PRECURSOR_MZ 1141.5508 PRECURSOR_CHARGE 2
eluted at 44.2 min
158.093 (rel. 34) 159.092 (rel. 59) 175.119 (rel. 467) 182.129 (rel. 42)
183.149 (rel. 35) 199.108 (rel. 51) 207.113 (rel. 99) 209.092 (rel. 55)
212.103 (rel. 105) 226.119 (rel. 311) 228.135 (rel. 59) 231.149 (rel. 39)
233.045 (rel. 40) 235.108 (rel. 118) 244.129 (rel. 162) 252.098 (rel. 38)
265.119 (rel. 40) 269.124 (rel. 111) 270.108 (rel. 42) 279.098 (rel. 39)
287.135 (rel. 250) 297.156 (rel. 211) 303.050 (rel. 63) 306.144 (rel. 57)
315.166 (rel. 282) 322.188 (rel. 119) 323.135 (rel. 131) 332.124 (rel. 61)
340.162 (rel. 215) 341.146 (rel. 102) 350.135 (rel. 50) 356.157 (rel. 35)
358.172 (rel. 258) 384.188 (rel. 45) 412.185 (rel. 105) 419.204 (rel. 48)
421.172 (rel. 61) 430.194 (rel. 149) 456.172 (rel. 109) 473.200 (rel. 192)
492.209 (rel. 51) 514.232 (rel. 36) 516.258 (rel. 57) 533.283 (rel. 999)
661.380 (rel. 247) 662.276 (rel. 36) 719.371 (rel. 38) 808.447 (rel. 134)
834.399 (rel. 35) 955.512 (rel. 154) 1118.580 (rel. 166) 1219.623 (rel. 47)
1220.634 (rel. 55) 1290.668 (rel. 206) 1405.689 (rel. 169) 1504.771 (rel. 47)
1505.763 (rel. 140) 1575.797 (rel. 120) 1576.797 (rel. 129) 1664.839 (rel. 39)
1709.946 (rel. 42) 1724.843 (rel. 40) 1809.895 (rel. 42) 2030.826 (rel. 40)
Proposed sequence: [Carbamyl]-DKADSFAVDATYFFKPNFR (probable)
Mods: carbamylation on the N-terminus; Monoisotopic mass: 2281.0804 Da; Cleavages seen: 15 of 18; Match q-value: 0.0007; Taxon: Vibrio anguillarum
Explained peaks:
y1-NH3 158.093
y1 175.119
SF-CO internal 207.113
PN internal 212.103
SF internal 235.108
TY internal 265.119
b2-H2O 269.124
b2-NH3 270.108
b2 287.135
SFA internal 306.144
KAD internal 315.166
y2 322.188
DSF-H2O internal 332.124
b3-H2O 340.162
b3-NH3 341.146
DSF internal 350.135
b3 358.172
TYF internal 412.185
y3-NH3 419.204
ADSF internal 421.172
b4-NH3 456.172
b4 473.200
y4-NH3 516.258
y4 533.283
y5 661.380
y6 808.447
y7 955.512
y8 1118.580
y9 1219.623
y9 isotope 1220.634
y10 1290.668
y11 1405.689
y12 1504.771
y13 1575.797
y13 isotope 1576.797
y15 1809.895

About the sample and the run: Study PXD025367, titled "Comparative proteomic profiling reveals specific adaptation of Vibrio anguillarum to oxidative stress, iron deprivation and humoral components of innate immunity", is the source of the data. Sample origin: Vibrio anguillarum. The sample was digested using trypsin. Instrument and fragmentation method: Q Exactive, HCD.